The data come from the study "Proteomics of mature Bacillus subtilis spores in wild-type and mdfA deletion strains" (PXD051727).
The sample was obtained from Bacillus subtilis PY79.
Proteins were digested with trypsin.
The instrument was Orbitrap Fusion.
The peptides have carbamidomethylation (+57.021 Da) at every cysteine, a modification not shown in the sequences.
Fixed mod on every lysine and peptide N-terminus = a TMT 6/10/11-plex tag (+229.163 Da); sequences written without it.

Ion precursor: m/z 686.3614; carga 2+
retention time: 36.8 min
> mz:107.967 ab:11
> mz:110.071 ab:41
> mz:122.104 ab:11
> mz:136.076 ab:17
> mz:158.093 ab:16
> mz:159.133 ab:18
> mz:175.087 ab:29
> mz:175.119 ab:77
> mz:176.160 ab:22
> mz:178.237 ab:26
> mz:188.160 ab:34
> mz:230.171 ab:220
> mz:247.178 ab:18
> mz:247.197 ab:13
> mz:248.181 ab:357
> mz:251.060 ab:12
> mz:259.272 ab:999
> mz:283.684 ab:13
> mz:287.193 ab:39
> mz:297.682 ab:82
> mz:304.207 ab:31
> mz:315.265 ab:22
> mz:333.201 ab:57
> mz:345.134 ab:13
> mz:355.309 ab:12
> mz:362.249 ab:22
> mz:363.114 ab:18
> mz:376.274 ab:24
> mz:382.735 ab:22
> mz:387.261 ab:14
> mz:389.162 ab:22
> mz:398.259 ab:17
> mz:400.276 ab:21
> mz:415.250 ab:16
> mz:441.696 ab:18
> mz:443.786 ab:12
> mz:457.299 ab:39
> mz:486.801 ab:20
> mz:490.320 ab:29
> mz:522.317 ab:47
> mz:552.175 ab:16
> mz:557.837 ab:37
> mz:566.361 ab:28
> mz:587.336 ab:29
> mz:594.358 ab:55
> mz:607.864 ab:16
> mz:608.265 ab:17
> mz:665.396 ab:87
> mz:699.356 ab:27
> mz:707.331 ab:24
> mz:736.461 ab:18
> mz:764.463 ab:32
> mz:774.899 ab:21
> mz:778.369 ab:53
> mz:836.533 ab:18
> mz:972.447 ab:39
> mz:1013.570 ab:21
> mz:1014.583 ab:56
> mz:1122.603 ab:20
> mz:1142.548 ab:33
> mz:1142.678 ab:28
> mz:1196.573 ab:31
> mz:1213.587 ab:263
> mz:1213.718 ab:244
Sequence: GLGHAVW(+15.99)CAR (confidence 75%)
Interpreted peaks: 110.071 [immonium H], 158.093 [y1-NH3], 175.119 [y1], 230.171 [tag ion], 287.193 [b1], 333.201 [b5 2+], 382.735 [b6 2+], 389.162 [y3-NH3], 400.276 [b2], 457.299 [b3], 566.361 [a4], 594.358 [b4], 608.265 [y4], 665.396 [b5], 707.331 [y5], 764.463 [b6], 778.369 [y6], 972.447 [y8]